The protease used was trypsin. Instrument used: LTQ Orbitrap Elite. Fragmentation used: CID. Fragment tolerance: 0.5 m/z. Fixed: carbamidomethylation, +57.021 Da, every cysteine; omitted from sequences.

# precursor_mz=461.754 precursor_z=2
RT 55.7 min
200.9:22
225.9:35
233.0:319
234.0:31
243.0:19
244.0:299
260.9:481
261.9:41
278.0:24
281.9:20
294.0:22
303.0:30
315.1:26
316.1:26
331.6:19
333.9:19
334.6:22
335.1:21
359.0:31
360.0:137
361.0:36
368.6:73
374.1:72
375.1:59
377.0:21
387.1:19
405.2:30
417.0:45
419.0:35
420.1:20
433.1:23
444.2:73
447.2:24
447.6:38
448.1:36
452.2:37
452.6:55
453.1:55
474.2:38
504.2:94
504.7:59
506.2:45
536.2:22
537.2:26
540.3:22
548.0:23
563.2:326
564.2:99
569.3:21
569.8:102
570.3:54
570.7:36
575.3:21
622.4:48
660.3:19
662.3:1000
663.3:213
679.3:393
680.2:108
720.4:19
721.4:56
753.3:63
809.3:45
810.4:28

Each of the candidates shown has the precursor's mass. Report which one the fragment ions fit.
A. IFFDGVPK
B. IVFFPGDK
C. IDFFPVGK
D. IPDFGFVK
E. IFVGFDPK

Option E: IFVGFDPK. Matched b and y ions per candidate: 8 for A, 6 for B, 4 for C, 3 for D and 13 for E.

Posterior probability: 99%
Annotated peaks: 662.3 [y6], 260.9 [b2], 679.3 [b6], 563.2 [y5], 233.0 [a2], 244.0 [y2], 663.3 [y6 iso1], 360.0 [b3], 680.2 [b6 iso1], 506.2 [y4], 809.3 [y7], 417.0 [b4], 361.0 [b3 iso1], 359.0 [y3], 810.4 [y7 iso1], 536.2 [a5], 243.0 [b2-H2O]